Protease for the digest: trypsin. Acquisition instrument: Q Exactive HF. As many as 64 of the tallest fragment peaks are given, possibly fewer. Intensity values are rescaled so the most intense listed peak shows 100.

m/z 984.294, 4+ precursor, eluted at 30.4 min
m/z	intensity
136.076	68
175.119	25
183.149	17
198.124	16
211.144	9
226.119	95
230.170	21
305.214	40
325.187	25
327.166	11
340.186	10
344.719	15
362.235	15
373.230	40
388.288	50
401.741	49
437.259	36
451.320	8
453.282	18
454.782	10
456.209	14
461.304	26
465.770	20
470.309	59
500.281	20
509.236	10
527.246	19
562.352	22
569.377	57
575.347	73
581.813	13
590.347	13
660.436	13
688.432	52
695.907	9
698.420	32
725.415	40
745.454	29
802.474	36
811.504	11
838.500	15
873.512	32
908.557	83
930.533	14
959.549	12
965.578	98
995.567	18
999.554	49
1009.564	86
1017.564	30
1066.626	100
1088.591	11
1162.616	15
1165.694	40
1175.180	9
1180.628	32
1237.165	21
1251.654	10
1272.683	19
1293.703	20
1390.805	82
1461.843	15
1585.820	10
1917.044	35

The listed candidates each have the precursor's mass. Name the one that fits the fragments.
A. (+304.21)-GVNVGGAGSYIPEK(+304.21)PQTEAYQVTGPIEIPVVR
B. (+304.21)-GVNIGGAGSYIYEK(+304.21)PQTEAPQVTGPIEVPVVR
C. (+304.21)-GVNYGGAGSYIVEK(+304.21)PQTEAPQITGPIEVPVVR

Answer: B

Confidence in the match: 99%
Peak labels: y1 +R 175.119, y4 +PVV 470.309, y5 +V 569.377, y6 +E 698.420, y7 +I 811.504, y8 +P 908.557, y8^2 454.782, y9 +G 965.578, y10 +T 1066.626, y11 +V 1165.694, y13 +PQ 1390.805, y13^2 695.907, y14 +A 1461.843, y18 1917.044, y19^2 +K(+304.21) 1175.180, b1 +(+304.21)-G 362.235, b2 +V 461.304, b3 +N 575.347, b4 +I 688.432, b5 +G 745.454, b6 +G 802.474, b7 +A 873.512, b8 +G 930.533, b9 +S 1017.564, b10 +Y 1180.628, b11 +I 1293.703, b13 +YE 1585.820, b14^2 +K(+304.21) 1009.564, b18^2 1237.165, b19^2 +A 1272.683, y4-17 453.282, b9-18 999.554, b10-18 1162.616, a4 660.436, internal-PI-28 183.149, internal-PQ-28 198.124, internal-PI 211.144, internal-PQ 226.119, internal-PQV 325.187, internal-PQT 327.166, internal-PIE 340.186, internal-PQTE 456.209, internal-SYIY 527.246, internal-EK(+304.21) 562.352, internal-YEK(+304.21) 725.415, internal-IYEK(+304.21) 838.500, imm. Y 136.076, cleaved tag 305.214